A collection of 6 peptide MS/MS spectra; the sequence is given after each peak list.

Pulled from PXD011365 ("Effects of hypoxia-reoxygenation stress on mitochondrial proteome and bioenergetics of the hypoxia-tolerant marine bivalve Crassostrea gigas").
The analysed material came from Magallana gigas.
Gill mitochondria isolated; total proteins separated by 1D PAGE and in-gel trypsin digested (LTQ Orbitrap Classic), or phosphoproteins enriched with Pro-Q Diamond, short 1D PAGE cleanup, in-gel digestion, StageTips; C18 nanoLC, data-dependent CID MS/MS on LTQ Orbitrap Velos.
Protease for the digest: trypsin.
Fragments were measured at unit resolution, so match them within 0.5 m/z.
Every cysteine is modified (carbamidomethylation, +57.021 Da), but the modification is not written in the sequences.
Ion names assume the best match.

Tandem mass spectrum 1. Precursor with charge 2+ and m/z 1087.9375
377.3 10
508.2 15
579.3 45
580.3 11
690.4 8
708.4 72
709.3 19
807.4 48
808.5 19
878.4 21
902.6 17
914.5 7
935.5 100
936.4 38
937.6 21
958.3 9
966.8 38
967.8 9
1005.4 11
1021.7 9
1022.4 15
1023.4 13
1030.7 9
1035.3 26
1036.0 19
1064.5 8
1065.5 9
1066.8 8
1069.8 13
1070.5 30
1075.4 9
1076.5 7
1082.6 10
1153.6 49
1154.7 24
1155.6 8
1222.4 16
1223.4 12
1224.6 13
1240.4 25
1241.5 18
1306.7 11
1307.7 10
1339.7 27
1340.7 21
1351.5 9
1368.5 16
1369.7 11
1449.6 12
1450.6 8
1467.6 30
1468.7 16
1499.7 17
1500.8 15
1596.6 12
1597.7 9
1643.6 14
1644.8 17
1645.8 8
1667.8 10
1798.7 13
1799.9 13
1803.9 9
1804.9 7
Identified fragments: y_3 at 377.3; y_4 at 508.2; y_5 at 579.3; y_6 at 708.4; y_7 at 807.4; y_8 at 878.4; y_9 at 935.5; y_10 at 1082.6; y_11 at 1153.6; y_12 at 1339.7; y_13 at 1499.7; y_15 at 1643.6; y_16 at 1803.9; y_16++ at 902.6; y_18++ at 966.8; y_19++ at 1030.7; b_9 at 1022.4; b_11 at 1240.4; b_13 at 1368.5; b_14 at 1467.6; b_15 at 1596.6; b_16 at 1667.8; b_17 at 1798.7; y_6-H2O at 690.4; y_10-H2O at 1064.5; y_10-NH3 at 1065.5; b_9-NH3 at 1005.4; b_10-H2O at 1075.4; b_13-NH3 at 1351.5; b_14-H2O at 1449.6; y_5 13C at 580.3; y_6 13C at 709.3; y_7 13C at 808.5; y_9 13C at 936.4; y_11 13C at 1154.7; b_11 13C at 1241.5; y_12 13C at 1340.7; b_13 13C at 1369.7; b_14 13C at 1468.7; y_13 13C at 1500.8; b_15 13C at 1597.7; y_15 13C at 1644.8; b_17 13C at 1799.9; y_16 13C at 1804.9
Likeliest peptide: DQGACGSCWAFGAVEAMSDR (0.99)
Error: -0.5 ppm
Matched intensity: 78%
Order not shown by the fragments: G3-A4, G6-S7, S18-R20

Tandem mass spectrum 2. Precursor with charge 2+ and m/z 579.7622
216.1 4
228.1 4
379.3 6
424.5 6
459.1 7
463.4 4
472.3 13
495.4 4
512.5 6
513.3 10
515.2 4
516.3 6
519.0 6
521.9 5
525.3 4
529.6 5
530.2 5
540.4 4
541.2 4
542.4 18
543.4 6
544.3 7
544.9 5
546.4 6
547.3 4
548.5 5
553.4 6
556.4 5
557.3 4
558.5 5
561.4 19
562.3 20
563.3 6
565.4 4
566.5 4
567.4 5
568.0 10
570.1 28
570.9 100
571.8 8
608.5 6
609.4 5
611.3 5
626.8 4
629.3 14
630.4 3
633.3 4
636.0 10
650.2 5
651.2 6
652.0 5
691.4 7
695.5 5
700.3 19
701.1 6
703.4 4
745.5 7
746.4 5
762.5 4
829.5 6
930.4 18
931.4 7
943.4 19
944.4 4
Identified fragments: y_3 at 379.3; y_4 at 542.4; y_5 at 629.3; y_6 at 700.3; y_7 at 829.5; y_8 at 943.4; y_8++ at 472.3; b_2 at 216.1; b_4 at 459.1; b_5 at 530.2; y_4-NH3 at 525.3; y_5-H2O at 611.3; b_5-NH3 at 513.3; precursor-H2O++ at 570.9; y_4 13C at 543.4; y_5 13C at 630.4; y_6 13C at 701.1; y_8 13C at 944.4
Likeliest peptide: NTNEASYFGR (0.99)
Error: -0.3 ppm
Matched intensity: 44%
Order not shown by the fragments: N1-T2, F8-R10

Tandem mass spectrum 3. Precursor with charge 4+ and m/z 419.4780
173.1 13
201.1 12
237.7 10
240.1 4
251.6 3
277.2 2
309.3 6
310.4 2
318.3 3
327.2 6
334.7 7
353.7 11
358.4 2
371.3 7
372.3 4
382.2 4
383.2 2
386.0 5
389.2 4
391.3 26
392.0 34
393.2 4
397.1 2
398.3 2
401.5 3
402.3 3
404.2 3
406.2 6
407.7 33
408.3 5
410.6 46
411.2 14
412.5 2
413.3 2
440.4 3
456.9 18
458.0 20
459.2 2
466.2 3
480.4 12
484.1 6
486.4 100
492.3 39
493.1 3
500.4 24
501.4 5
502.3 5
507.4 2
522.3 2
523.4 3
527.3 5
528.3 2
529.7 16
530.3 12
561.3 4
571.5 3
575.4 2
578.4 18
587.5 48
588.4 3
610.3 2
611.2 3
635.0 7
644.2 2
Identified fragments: y_5 at 575.4; y_8++ at 458.0; y_10++ at 529.7; y_10+++ at 353.7; y_11++ at 587.5; y_11+++ at 392.0; b_2 at 201.1; b_4 at 389.2; y_4-H2O at 500.4; y_11-H2O++ at 578.4; a_2 at 173.1; y_14+++ or y_9-H2O++ at 492.3
Likeliest peptide: SISTIDGSELPGKDKK (0.99)
Error: -0.4 ppm
Matched intensity: 36%
Order not shown by the fragments: S1-I2, S3-T4, G7-S8, E9-P11, G12-K16

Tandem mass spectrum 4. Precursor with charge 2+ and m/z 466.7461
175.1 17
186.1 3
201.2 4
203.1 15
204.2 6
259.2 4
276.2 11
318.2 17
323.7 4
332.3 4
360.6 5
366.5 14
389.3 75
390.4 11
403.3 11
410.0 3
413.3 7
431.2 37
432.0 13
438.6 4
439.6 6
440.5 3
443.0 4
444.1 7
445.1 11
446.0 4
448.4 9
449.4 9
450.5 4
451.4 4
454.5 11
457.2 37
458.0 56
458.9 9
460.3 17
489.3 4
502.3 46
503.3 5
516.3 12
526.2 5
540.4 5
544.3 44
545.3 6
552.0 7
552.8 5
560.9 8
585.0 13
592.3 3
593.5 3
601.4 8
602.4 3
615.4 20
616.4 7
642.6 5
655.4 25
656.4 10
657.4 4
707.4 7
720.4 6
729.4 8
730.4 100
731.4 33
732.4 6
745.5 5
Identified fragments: y_2 at 204.2; y_3 at 332.3; y_4 at 389.3; y_5 at 502.3; y_6 at 615.4; y_7 at 730.4; b_2 at 203.1; b_3 at 318.2; b_4 at 431.2; b_5 at 544.3; b_6 at 601.4; b_7 at 729.4; b_4-H2O at 413.3; b_5-H2O at 526.2; a_2 at 175.1; precursor-H2O++ at 458.0; y_4 13C at 390.4; y_5 13C at 503.3; b_5 13C at 545.3; b_6 13C at 602.4; y_6 13C at 616.4; y_7 13C at 731.4
Likeliest peptide: AMDLIGQGK (0.99)
Error: -2.2 ppm
Matched intensity: 61%
Order not shown by the fragments: A1-M2, G8-K9

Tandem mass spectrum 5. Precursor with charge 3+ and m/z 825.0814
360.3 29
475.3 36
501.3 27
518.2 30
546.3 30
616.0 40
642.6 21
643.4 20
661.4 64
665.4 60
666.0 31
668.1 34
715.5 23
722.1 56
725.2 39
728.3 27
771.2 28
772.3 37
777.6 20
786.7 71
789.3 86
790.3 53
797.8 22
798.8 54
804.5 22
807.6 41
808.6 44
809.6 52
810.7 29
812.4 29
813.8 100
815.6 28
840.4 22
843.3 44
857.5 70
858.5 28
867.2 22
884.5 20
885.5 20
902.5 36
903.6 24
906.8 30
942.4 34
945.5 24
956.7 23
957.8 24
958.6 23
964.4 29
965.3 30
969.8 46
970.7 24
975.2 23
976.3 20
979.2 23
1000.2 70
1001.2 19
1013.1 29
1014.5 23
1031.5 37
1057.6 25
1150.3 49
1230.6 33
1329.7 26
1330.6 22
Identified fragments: y_3 at 360.3; y_4 at 475.3; y_5 at 546.3; y_6 at 661.4; y_7 at 789.3; y_8 at 902.5; y_9 at 1031.5; b_5 at 518.2; b_7 at 728.3; b_8 at 857.5; b_11 at 1230.6; b_11++ at 616.0; b_12 at 1329.7; b_12++ at 665.4; b_13++ at 722.1; b_14++ at 786.7; b_15++ at 843.3; b_17++ at 964.4; b_18++ at 1000.2; b_19++ at 1057.6; b_21++ at 1150.3; y_8-H2O at 884.5; y_8-NH3 at 885.5; y_9-NH3 at 1014.5; b_5-NH3 at 501.3; b_8-NH3 at 840.4; b_14-H2O++ at 777.6; y_7 13C at 790.3; b_8 13C at 858.5; y_8 13C at 903.6; b_12 13C at 1330.6
Likeliest peptide: QGANFPIEPYIVLELQDADGQR (0.99)
Error: -2.5 ppm
Matched intensity: 53%
Order not shown by the fragments: Q1-F5, P6-I7, P9-I11, G20-Q21

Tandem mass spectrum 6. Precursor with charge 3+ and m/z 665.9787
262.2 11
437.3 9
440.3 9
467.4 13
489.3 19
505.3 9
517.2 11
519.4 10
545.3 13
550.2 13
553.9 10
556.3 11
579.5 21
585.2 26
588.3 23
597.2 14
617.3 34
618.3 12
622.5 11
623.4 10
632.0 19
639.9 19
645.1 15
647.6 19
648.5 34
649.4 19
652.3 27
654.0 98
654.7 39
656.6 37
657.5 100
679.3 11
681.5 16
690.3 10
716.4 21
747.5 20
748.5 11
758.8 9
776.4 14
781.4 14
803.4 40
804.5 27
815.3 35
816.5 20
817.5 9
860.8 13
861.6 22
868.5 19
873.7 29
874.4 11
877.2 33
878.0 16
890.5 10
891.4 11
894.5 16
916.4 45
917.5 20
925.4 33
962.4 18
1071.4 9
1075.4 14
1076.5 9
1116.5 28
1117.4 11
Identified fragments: y_4 at 489.3; y_5 at 617.3; y_6 at 716.4; y_8 at 890.5; y_12++ at 654.0; b_7 at 690.3; b_11++ at 553.9; b_18++ at 925.4; b_14-H2O++ at 681.5; b_18-H2O++ at 916.4; b_12-H2O++ or y_11-H2O++ at 588.3; b_12++ or y_11++ at 597.2; b_8 or y_7 at 803.4; y_5 13C at 618.3
Likeliest peptide: SSGANCIITDSSSVQNVEK (0.90)
Error: -3.6 ppm
Matched intensity: 29%
Order not shown by the fragments: S1-I7, I8-S11, N16-E18